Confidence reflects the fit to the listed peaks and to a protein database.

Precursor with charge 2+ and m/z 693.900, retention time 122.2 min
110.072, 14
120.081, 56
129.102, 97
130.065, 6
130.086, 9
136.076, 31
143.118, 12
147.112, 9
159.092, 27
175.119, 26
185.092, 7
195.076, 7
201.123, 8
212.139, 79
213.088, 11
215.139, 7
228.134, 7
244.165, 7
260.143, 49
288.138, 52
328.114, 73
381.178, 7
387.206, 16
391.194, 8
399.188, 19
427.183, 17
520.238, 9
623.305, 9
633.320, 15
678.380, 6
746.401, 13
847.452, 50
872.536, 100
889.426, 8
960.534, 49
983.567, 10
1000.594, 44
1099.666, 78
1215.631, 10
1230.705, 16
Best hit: [Carbamidomethyl]-VMVQPINLIFR 65%; something unlisted 35%
Labelled peaks: 120.081 Imm-F | 129.102 a1 | 175.119 y1 | 228.134 int VQ | 260.143 a2 | 288.138 b2 | 387.206 b3 | 872.536 y7 | 983.567 y8-NH3 | 1000.594 y8 | 1099.666 y9 | 1230.705 y10

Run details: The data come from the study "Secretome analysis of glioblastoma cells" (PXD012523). Organism: Homo sapiens. Experimental condition: strain: LN308 glioblastoma cell line; material: conditioned medium (secretome); medium: serum-free DMEM; extract: ethanol-precipitated proteins, tryptic digest. Protein cleavage by trypsin. Instrument for these spectra: Q Exactive.